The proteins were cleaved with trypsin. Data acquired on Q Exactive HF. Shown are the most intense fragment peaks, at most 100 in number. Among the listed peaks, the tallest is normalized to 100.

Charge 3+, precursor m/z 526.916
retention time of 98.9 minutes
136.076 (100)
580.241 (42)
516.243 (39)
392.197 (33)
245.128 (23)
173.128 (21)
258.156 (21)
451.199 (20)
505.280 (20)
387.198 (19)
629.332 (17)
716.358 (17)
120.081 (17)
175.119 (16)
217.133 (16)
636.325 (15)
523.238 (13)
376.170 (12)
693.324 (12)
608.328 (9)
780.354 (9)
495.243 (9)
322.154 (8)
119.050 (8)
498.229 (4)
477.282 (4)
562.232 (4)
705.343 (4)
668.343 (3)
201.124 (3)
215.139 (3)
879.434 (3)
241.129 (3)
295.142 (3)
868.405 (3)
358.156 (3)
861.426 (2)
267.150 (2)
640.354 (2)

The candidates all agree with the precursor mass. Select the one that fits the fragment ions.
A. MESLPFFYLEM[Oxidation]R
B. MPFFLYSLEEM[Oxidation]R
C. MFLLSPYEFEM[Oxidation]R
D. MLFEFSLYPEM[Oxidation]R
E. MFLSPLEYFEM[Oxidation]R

B
Count the b and y ions that match: 3 for A, 9 for B, 5 for C, 5 for D and 4 for E.

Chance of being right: 0.99
Matched peaks:
* 175.12 = y1 +R
* 322.15 = y2 +M[Oxidation]
* 451.20 = y3 +E
* 580.24 = y4 +E
* 693.32 = y5 +L
* 780.35 = y6 +S
* 376.17 = b3 +MPF
* 523.24 = b4 +F
* 636.33 = b5 +L
* 258.16 = y2-CH4SO
* 387.20 = y3-CH4SO
* 516.24 = y4-CH4SO
* 562.23 = y4-H2O
* 716.36 = y6-CH4SO
* 358.16 = b3-H2O
* 868.41 = b7-H2O
* 495.24 = a4
* 608.33 = a5
* 173.13 = int(SL-CO)
* 201.12 = int(SL)
* 217.13 = int(PF-CO)
* 245.13 = int(PF)
* 267.15 = int(FF-CO)
* 295.14 = int(FF)
* 392.20 = int(PFF)
* 505.28 = int(PFFL)
* 668.34 = int(PFFLY)
* 120.08 = immonium F
* 136.08 = immonium Y